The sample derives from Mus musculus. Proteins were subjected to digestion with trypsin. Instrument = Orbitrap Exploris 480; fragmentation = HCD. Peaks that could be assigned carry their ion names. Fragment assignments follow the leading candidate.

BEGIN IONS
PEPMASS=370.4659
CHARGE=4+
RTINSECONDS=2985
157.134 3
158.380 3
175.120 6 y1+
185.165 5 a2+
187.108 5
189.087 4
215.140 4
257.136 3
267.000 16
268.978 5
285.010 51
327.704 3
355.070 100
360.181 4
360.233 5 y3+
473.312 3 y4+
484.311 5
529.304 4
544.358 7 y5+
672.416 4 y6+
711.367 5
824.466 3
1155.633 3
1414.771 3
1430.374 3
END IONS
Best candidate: VLVHTDAAQALGKR (confidence 90%)
Modified residues: none
Calculated mass: 1477.8365 Da
Explained intensity: 12%
Bond coverage: 5 of 13
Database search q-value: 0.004
Source protein: Selenocysteine lyase (Scly, Q9JLI6)
Measured neutral mass: 1477.834 Da